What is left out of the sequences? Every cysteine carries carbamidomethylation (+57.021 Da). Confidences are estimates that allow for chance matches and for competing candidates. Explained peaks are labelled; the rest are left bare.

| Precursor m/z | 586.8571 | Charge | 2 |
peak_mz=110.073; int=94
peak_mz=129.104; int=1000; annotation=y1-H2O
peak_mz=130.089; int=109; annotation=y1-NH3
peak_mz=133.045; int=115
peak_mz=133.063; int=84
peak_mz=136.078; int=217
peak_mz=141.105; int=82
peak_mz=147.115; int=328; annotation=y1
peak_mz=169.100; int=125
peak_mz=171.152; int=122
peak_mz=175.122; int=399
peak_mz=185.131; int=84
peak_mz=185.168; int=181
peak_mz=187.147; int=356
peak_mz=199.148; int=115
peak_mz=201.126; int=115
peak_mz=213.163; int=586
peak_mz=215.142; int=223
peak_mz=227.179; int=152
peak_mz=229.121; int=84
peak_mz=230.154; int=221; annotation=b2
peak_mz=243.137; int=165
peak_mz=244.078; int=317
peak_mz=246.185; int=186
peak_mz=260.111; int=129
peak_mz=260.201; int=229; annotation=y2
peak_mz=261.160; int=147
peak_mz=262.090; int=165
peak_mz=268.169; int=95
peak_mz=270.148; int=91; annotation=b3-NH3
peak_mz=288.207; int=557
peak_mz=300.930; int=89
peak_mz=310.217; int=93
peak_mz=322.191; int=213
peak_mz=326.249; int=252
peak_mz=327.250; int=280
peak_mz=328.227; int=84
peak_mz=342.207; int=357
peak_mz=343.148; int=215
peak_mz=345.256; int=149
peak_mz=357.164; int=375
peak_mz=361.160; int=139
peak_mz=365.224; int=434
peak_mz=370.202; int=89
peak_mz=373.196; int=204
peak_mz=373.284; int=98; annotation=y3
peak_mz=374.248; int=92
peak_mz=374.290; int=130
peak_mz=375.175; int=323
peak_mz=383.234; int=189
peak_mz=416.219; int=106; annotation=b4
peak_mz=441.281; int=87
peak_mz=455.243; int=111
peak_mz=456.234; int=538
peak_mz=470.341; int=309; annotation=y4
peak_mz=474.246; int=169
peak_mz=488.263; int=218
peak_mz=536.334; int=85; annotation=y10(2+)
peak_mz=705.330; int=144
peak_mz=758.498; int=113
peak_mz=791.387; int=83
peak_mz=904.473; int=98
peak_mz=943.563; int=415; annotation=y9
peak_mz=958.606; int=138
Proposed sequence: TKGESSIPLIK (confidence 90%)
PTMs: none; Precursor mass error: +15.7 ppm; Cleavages seen: 7 of 10; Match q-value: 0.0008; Termini: one end was not made by the enzyme

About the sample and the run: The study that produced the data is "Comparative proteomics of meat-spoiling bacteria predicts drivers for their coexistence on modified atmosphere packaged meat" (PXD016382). Experimental condition: material: bacterial cells; medium: meat simulation medium; time: exponential growth phase. Proteolysis was carried out with trypsin. The mass spectrometer used was Q Exactive HF-X, with HCD as the fragmentation method.